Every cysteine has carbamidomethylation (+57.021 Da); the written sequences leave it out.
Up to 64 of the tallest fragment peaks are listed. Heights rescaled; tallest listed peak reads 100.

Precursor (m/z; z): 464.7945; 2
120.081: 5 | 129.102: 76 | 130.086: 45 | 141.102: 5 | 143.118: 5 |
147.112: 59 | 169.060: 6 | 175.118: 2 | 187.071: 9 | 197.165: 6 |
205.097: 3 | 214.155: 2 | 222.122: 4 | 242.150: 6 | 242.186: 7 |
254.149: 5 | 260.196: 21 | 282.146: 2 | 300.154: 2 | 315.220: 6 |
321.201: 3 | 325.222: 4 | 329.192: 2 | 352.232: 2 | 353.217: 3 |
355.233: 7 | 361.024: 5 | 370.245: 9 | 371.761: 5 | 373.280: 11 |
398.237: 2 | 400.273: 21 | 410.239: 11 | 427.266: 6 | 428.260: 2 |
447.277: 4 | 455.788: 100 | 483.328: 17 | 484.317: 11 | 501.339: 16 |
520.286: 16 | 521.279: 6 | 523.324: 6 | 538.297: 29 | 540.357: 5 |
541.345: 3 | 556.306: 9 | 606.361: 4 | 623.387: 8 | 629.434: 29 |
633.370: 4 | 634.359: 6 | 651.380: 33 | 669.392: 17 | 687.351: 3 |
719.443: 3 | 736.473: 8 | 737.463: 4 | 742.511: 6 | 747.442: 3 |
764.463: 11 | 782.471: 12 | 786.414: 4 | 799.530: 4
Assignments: y1 (147.112), y2 (260.196), y3 (373.280), y4 (501.339), y5 (629.434), y5 2+ (315.220), y6 (742.511), y6 2+ (371.761), y7 2+ (400.273), b2 (187.071), b3 (300.154), b5 (556.306), b6 (669.392), b7 (782.471), y1-H2O (129.102), y1-NH3 (130.086), y2-H2O (242.186), y4-H2O (483.328), y4-NH3 (484.317), b2-H2O (169.060), b3-H2O (282.146), b4-H2O (410.239), b5-H2O (538.297), b6-H2O (651.380), b7-H2O (764.463), prec-H2O 2+ (455.788), internal QL-CO (214.155), internal QL (242.150), internal QLL (355.233), internal IKQ (370.245), internal GIKQ (427.266)
Leading candidate: EGIKQLLK [0.99]
Modifications: none | Molecular formula: C42H77N11O12 | Monoisotopic mass: 927.5753 Da | Stretches of unproven order: none

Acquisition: Source species: Homo sapiens. The peptides result from digestion with trypsin. Fragmentation: HCD.